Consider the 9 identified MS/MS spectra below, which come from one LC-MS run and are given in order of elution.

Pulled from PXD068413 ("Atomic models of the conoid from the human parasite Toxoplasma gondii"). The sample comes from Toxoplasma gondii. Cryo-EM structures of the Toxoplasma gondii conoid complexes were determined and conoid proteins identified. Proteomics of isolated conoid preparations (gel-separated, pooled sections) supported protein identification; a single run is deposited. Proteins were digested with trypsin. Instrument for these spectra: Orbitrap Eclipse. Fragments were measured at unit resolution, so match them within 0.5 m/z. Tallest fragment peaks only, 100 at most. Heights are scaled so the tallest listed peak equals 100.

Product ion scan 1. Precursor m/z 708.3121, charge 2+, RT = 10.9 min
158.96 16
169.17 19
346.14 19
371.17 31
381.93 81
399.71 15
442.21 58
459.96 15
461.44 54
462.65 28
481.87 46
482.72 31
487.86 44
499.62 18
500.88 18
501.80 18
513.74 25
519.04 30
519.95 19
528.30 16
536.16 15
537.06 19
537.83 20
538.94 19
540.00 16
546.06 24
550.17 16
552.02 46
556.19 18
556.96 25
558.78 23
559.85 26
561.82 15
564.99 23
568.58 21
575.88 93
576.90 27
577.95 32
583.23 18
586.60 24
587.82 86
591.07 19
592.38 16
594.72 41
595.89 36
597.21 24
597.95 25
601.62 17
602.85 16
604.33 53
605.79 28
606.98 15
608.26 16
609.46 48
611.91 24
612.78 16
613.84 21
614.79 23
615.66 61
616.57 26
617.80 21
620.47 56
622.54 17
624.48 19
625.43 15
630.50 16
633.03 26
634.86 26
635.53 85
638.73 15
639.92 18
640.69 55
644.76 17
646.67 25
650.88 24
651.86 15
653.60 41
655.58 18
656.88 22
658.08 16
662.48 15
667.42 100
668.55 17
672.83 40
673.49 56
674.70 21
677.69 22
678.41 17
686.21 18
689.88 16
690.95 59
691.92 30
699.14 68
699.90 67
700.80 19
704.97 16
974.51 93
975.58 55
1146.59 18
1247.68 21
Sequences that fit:
  APTGDPSQNSDGNR (confidence 0.99)
Calculated mass: 1414.6073 Da
Mass error: +1.7 ppm
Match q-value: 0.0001
Protein match: SAG-related sequence SRS52A (SRS52A, A0A125YJA5)
Peak annotations: 169.17 -> b2, 346.14 -> y3, 442.21 -> b5, 461.44 -> y4, 487.86 -> y9++, 608.26 -> b7-H2O, 624.48 -> y12++, 662.48 -> y6, 672.83 -> y13++, 699.14 -> p-H2O++, 974.51 -> y9, 975.58 -> y9 isotope, 1146.59 -> y11, 1247.68 -> y12

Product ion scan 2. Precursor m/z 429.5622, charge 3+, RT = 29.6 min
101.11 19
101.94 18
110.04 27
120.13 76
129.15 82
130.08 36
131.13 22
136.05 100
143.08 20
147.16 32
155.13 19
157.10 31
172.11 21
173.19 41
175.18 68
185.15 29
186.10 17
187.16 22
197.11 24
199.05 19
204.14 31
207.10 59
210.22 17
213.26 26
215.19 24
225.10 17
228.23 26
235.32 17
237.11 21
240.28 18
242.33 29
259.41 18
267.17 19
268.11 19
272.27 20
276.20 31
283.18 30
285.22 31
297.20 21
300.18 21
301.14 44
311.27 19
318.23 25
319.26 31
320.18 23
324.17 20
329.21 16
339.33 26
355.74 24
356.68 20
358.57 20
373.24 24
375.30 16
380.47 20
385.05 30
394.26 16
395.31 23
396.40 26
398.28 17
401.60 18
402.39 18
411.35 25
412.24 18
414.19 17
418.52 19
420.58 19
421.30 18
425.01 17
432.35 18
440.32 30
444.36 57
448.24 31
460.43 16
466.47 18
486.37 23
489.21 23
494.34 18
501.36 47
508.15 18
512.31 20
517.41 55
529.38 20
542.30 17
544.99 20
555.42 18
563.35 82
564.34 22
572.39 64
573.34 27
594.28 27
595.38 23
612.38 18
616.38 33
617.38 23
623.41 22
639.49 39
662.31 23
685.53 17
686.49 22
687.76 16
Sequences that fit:
  QVQGVIVDESGR (confidence 0.99)
Calculated mass: 1285.6626 Da
Mass error: +1.7 ppm
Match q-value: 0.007
Protein match: Serine aminopeptidase S33 domain-containing protein (TGME49_286580, S8F5C0)
Peak annotations: 101.11 -> a1, 157.10 -> y1-H2O, 175.18 -> y1, 228.23 -> b2, 319.26 -> y3, 448.24 -> y4, 466.47 -> y9++, 512.31 -> b5, 563.35 -> y5, 564.34 -> y5 isotope, 662.31 -> y6

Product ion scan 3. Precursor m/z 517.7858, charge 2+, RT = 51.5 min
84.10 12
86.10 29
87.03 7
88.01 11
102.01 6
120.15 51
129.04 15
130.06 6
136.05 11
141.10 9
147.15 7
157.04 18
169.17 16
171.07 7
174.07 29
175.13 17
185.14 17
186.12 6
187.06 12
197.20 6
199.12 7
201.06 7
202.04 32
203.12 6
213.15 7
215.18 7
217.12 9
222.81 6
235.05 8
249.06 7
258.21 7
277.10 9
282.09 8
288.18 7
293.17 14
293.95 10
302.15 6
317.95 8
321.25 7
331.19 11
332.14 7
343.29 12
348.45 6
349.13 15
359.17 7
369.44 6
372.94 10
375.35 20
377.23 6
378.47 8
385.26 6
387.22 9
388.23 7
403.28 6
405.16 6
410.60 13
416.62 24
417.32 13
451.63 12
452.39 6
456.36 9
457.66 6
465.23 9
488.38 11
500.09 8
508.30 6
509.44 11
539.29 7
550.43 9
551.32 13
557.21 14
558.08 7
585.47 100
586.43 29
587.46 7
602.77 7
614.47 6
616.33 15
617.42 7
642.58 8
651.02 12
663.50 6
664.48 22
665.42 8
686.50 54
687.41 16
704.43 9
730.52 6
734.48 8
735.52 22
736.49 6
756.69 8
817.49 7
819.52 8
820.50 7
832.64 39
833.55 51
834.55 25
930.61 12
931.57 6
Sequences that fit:
  NSFTPLSIR (confidence 0.99)
Calculated mass: 1033.5556 Da
Mass error: +1.4 ppm
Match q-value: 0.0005
Protein match: Sad1 / UNC family C-terminal protein (TGME49_250010, S8ES94)
Peak annotations: 86.10 -> imm. L/I, 120.15 -> imm. F, 174.07 -> a2, 175.13 -> y1, 185.14 -> b2-NH3, 202.04 -> b2, 288.18 -> y2, 321.25 -> a3, 331.19 -> b3-H2O, 349.13 -> b3, 375.35 -> y3, 417.32 -> y7++, 488.38 -> y4, 585.47 -> y5, 586.43 -> y5 isotope, 686.50 -> y6, 687.41 -> y6 isotope, 833.55 -> y7, 834.55 -> y7 isotope

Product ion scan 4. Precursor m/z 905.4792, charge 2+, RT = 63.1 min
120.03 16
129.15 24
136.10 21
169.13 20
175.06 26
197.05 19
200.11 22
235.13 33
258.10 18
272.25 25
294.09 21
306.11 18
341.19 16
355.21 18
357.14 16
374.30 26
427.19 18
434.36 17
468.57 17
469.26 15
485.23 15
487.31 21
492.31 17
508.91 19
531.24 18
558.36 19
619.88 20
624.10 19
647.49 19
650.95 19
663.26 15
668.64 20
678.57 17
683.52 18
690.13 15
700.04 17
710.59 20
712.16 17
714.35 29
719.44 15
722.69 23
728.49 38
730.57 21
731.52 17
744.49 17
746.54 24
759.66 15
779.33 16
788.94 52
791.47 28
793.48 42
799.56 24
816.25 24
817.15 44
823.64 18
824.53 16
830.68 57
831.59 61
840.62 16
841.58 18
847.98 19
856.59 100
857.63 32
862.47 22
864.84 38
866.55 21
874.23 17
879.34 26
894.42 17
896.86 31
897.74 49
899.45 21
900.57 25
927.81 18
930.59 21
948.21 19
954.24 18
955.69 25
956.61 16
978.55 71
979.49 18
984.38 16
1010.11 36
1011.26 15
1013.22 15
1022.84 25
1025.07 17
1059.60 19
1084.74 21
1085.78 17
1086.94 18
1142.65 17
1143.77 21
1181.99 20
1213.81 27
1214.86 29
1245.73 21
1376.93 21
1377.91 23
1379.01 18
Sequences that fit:
  YAAQYEEVKQILAQR (confidence 0.99)
Calculated mass: 1808.9421 Da
Mass error: +1.0 ppm
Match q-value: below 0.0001
Protein match: Glutamate/leucine/phenylalanine/valine dehydrogenase family protein (TGME49_249390, S8EVN8)
Peak annotations: 175.06 -> y1, 235.13 -> b2, 306.11 -> b3, 374.30 -> y3, 434.36 -> b4, 487.31 -> y4, 728.49 -> y6, 856.59 -> y7, 857.63 -> y7 isotope, 896.86 -> p-H2O++, 955.69 -> y8, 956.61 -> y8 isotope, 1084.74 -> y9, 1085.78 -> y9 isotope, 1213.81 -> y10, 1376.93 -> y11, 1377.91 -> y11 isotope

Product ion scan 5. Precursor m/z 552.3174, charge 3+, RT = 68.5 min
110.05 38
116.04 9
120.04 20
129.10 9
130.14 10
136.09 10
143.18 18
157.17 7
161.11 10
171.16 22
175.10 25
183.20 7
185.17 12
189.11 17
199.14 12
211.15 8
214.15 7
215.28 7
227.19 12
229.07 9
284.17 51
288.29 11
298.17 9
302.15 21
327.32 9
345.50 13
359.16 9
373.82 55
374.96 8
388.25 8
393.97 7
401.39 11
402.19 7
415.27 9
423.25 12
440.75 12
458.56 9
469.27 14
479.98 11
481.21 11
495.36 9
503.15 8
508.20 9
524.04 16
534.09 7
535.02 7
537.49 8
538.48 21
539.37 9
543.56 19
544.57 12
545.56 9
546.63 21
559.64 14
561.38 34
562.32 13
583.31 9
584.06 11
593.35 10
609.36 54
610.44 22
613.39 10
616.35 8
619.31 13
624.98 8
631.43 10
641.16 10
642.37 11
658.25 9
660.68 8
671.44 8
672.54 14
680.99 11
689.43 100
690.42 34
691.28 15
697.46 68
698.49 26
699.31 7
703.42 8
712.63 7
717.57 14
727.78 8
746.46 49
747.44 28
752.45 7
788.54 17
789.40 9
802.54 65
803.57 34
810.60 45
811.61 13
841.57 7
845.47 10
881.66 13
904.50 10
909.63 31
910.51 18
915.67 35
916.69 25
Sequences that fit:
  RAQLIDIVHAYVTR (confidence 0.99)
Calculated mass: 1653.9315 Da
Mass error: -0.7 ppm
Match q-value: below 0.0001
Protein match: P-type Cu(+) transporter (PMCAA1, A0A125YSP6)
Peak annotations: 110.05 -> imm. H, 136.09 -> imm. Y, 157.17 -> y1-H2O, 175.10 -> y1, 211.15 -> b2-NH3, 423.25 -> y7++, 469.27 -> b4, 479.98 -> y8++, 524.04 -> b9++, 537.49 -> y9++, 538.48 -> y4, 539.37 -> y4 isotope, 546.63 -> p-H2O+++, 559.64 -> b10++, 609.36 -> y5, 610.44 -> y5 isotope, 641.16 -> b11++, 697.46 -> b6, 698.49 -> b6 isotope, 746.46 -> y6, 747.44 -> y6 isotope, 810.60 -> b7, 811.61 -> b7 isotope, 845.47 -> y7, 909.63 -> b8, 910.51 -> b8 isotope

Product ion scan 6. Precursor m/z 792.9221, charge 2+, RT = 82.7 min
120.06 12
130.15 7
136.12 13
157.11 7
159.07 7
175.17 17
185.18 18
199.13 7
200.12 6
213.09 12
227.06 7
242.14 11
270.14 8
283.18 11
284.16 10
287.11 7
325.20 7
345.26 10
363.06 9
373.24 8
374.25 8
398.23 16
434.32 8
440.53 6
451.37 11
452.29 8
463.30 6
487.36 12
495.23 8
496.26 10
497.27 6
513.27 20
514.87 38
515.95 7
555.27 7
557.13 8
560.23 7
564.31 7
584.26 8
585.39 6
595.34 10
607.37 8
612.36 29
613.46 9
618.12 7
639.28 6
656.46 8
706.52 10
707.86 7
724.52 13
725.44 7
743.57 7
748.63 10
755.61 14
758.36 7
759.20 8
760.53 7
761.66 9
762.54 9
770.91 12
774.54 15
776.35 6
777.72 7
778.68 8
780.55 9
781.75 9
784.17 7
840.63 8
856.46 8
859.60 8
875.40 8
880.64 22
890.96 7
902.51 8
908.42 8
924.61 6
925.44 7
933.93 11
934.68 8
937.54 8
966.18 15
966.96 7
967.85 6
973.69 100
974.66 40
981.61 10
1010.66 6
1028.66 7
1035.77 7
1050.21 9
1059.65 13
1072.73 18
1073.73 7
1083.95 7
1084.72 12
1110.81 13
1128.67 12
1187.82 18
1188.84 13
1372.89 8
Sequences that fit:
  DPGQDVPQALLYIR (confidence 0.99)
Calculated mass: 1583.8308 Da
Mass error: -0.7 ppm
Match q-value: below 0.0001
Protein match: Histone lysine methyltransferase, SET, putative (TGME49_292170, S8F0I2)
Peak annotations: 136.12 -> imm. Y, 157.11 -> y1-H2O, 175.17 -> y1, 185.18 -> a2, 213.09 -> b2, 242.14 -> a3, 270.14 -> b3, 398.23 -> b4, 434.32 -> y3-NH3, 451.37 -> y3, 487.36 -> y8++, 495.23 -> b5-H2O, 496.26 -> b5-NH3, 513.27 -> b5, 564.31 -> y4, 584.26 -> a6, 595.34 -> b6-NH3, 612.36 -> b6, 613.46 -> b6 isotope, 748.63 -> y6, 784.17 -> p-H2O++, 859.60 -> y7-NH3, 908.42 -> b9, 973.69 -> y8, 974.66 -> y8 isotope, 1072.73 -> y9, 1073.73 -> y9 isotope, 1187.82 -> y10, 1188.84 -> y10 isotope, 1372.89 -> y12

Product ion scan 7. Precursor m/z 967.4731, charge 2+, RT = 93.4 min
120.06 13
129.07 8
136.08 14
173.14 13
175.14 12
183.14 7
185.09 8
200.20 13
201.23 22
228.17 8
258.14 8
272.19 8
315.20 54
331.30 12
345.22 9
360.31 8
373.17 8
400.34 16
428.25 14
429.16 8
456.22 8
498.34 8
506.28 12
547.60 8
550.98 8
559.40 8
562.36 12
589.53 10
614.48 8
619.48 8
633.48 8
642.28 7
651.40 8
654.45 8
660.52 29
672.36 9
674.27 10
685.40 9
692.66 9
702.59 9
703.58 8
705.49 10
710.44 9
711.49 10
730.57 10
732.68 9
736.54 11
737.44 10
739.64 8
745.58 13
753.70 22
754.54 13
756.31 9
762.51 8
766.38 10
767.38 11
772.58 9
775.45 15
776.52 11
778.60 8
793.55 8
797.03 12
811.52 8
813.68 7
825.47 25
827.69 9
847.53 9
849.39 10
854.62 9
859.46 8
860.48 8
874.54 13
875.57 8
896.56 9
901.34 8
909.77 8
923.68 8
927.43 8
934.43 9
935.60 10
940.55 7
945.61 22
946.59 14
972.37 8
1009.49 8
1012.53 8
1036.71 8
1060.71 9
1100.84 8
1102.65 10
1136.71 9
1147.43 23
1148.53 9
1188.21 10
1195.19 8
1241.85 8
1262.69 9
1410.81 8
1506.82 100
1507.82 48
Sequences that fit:
  SLNLPFDSDAVDWEAVR (confidence 0.99)
Calculated mass: 1932.9218 Da
Mass error: +5.1 ppm
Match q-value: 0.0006
Protein match: DNA-directed RNA polymerase III RPC8 (POLR3H, S8G8R0)
Peak annotations: 120.06 -> imm. F, 173.14 -> a2, 175.14 -> y1, 183.14 -> b2-H2O, 201.23 -> b2, 315.20 -> b3, 345.22 -> y3, 400.34 -> a4, 428.25 -> b4, 654.45 -> b6-H2O, 660.52 -> y5, 672.36 -> b6, 705.49 -> y12++, 775.45 -> y6, 874.54 -> y7 or b8, 927.43 -> y8-H2O, 945.61 -> y8, 946.59 -> y8 isotope, 1060.71 -> y9 or b10, 1262.69 -> y11, 1506.82 -> y13, 1507.82 -> y13 isotope

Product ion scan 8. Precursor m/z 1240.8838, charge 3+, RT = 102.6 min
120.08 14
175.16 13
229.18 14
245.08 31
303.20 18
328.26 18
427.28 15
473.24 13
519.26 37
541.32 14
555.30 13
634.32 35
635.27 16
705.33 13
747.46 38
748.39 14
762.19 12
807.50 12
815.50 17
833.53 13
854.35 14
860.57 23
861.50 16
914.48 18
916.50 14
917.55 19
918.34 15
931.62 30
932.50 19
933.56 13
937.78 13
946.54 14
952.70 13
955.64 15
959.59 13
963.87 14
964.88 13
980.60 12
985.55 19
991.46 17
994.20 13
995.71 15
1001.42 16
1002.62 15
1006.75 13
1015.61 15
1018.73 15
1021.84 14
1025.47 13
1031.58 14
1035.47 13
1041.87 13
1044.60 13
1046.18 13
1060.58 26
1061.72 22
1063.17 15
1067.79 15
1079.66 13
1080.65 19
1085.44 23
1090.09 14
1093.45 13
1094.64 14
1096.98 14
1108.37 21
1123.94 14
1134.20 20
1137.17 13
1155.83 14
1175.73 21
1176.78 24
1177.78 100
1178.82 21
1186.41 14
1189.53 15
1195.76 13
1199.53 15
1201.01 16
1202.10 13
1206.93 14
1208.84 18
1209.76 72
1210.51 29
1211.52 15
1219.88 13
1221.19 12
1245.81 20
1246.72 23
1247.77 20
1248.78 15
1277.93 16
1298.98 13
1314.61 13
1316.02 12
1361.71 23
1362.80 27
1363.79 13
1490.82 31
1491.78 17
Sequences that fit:
  SSNPFATGATC[+57.0215]AGEQSSFSPFVEDADEALLDSEQR (confidence 0.99)
Calculated mass: 3719.6169 Da
Mass error: +3.4 ppm
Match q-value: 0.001
Protein match: Vps53 family, N-terminal protein (TGME49_297230, S8FBD8)
Peak annotations: 120.08 -> imm. F, 175.16 -> b2 or y1, 303.20 -> y2, 519.26 -> y4, 634.32 -> y5, 635.27 -> y5 isotope, 705.33 -> b7, 747.46 -> y6, 748.39 -> y6 isotope, 815.50 -> b9-H2O, 833.53 -> b9, 860.57 -> y7, 861.50 -> y7 isotope, 916.50 -> b10-H2O, 917.55 -> b10-NH3 or y16++, 931.62 -> y8, 932.50 -> y8 isotope, 1060.58 -> y9, 1061.72 -> y9 isotope, 1094.64 -> b11, 1175.73 -> y10, 1246.72 -> y11, 1247.77 -> y11 isotope, 1361.71 -> y12, 1490.82 -> y13, 1491.78 -> y13 isotope

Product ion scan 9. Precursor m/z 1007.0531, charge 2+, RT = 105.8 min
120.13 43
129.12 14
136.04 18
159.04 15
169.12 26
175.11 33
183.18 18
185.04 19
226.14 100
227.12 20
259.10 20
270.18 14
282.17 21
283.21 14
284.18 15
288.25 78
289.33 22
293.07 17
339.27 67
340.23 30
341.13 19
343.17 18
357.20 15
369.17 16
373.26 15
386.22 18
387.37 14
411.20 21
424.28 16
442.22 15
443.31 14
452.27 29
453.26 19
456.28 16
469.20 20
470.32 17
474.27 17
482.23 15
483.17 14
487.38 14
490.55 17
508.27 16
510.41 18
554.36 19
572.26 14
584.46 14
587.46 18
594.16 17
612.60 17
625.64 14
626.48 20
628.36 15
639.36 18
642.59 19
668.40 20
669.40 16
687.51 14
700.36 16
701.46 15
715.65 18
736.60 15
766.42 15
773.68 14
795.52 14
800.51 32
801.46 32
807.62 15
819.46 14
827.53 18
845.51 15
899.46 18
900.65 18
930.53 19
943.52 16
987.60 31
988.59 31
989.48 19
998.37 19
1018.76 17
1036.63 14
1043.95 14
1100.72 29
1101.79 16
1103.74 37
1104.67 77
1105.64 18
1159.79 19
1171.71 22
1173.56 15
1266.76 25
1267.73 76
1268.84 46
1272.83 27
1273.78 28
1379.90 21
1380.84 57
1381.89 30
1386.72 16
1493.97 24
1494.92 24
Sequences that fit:
  LGISQELTALGSQLQALDR (confidence 0.90)
Calculated mass: 2012.0902 Da
Mass error: +0.7 ppm
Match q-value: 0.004
Protein match: Uncharacterized protein (TGME49_258090, S8GBZ2)
Peak annotations: 175.11 -> y1, 284.18 -> b3, 456.28 -> y4-H2O, 474.27 -> y4, 628.36 -> b6, 930.53 -> y8, 987.60 -> y9, 998.37 -> p-H2O++, 1100.72 -> y10, 1101.79 -> y10 isotope, 1171.71 -> y11, 1272.83 -> y12